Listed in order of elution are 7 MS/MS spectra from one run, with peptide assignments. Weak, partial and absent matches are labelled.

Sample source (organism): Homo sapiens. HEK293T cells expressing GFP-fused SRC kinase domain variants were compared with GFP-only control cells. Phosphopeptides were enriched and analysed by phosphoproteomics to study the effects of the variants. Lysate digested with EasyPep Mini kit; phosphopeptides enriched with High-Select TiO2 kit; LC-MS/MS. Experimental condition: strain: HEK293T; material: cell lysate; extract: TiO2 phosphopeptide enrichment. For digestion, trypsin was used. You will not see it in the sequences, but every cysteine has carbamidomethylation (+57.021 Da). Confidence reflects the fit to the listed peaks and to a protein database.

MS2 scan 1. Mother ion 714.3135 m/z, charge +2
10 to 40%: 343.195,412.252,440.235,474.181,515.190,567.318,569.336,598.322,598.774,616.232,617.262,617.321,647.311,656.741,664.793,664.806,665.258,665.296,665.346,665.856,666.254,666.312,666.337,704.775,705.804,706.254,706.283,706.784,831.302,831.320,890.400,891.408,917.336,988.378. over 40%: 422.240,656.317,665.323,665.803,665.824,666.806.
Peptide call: PAASIASGGSNSS[Phospho]NK (prob. 25%); else PAASIASGGSNS[Phospho]SNK (prob. 20%); else PAASIASGGS[Phospho]NSSNK (prob. 20%); else PAASIAS[Phospho]GGSNSSNK (prob. 10%)
Fragment matches, assuming the first:
int. AASI: 343.195
b5-H2O: 422.240
y4: 515.190
b7: 598.322
p-H3PO4(2+): 665.323
p-H3PO4(2+) iso1: 665.824
p-NH3(2+): 705.804
y10-H3PO4: 890.400
y9: 917.336
y10: 988.378

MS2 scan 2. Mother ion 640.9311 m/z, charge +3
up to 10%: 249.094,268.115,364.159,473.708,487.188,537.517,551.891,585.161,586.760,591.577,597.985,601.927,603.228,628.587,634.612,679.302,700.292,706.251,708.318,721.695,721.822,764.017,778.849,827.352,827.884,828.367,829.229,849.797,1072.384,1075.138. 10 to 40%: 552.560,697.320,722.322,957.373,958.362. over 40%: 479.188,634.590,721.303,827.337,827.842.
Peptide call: EHPDPGSKDPEEDY[Phospho]PK as its M+1 isotope (prob. 85%)
Fragment matches:
b2-H2O: 249.094
b3: 364.159
b9-NH3(2+): 473.708
b4: 479.188
y3: 487.188
y14(3+): 551.891
int. EDY[Phospho]P: 585.161
p-H2O(3+): 634.590
y12(2+): 721.303
y14(2+): 827.337
y14(2+) iso1: 827.842
y7: 957.373
y8: 1072.384

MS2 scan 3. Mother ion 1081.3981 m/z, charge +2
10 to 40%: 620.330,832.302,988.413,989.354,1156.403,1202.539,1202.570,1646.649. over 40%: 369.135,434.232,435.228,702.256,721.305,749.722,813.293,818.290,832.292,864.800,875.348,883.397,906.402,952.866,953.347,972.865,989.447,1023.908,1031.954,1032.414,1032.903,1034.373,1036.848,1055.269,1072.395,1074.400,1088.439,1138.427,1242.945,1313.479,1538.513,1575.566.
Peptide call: EEQEADEEDVS[Phospho]EEEAESK (prob. 50%); else EEQEADEEDVSEEEAES[Phospho]K (prob. 5%)
Fragment matches, assuming the first:
b3-H2O: 369.135
y4: 434.232
b6: 702.256
b7-H2O: 813.293
y9-H3PO4: 989.447
p-H3PO4(2+): 1032.414
p-H2O(2+): 1072.395
y11-H2O: 1313.479
y13: 1575.566

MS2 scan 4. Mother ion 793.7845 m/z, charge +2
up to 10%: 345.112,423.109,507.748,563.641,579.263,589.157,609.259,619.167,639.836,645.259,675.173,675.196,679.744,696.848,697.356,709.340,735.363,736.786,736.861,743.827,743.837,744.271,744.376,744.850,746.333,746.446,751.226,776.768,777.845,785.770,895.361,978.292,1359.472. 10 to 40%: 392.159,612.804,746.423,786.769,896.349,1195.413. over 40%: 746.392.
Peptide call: NNYGY[Phospho]GNDGFDDR (prob. 75%)
Fragment matches:
b3: 392.159
y5: 609.259
y11(2+): 679.744
y8: 895.361
y10: 1195.413

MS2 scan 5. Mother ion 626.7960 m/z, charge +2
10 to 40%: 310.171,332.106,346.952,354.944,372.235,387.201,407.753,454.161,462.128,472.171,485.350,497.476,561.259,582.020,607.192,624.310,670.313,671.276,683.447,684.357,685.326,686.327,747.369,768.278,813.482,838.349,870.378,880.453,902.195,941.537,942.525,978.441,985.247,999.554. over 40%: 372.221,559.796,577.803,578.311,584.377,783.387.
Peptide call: S[Phospho]SGEEVVIPQK (prob. 80%); else SS[Phospho]GEEVVIPQK (prob. 15%)
Fragment matches, assuming the first:
y3: 372.221
b5-H3PO4: 472.171
p-H3PO4(2+): 577.803
y5: 584.377
b7-H3PO4: 670.313
y6: 683.447
b7: 768.278
b8-H3PO4: 783.387
b9-H3PO4: 880.453
y8: 941.537

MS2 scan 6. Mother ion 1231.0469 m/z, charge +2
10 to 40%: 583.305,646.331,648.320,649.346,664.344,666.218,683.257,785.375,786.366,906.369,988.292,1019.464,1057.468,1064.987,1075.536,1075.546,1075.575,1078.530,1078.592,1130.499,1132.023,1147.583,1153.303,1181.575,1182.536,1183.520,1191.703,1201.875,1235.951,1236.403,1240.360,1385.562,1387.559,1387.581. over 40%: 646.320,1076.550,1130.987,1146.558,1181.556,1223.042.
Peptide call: S[Phospho]LFTSQPSGEAEAPQTTDSPTTK as its M+1 isotope (prob. 35%); else SLFTS[Phospho]QPSGEAEAPQTTDSPTTK as its M+1 isotope (prob. 15%); else SLFTSQPS[Phospho]GEAEAPQTTDSPTTK as its M+1 isotope (prob. 5%)
Fragment matches, assuming the first:
b6-H3PO4: 646.320
y6: 648.320
y10: 1075.536
y11: 1146.558
p-H3PO4(2+): 1181.556
b13: 1385.562

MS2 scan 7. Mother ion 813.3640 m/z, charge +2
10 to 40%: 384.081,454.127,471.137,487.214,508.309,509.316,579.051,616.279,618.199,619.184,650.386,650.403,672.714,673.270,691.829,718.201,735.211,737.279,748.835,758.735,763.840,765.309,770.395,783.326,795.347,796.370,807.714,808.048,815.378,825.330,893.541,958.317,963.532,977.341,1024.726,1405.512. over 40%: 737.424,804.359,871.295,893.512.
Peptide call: EDEDEDGVSAATFLK (prob. 90%)
Peptide ends: one end was not made by the enzyme
Fragment matches:
b4-H2O: 471.137
y4: 508.309
b5: 618.199
y6: 650.386
y7: 737.424
y14(2+): 748.835
p-H2O(2+): 804.359
b8-H2O: 871.295
y9: 893.512
b9-H2O: 958.317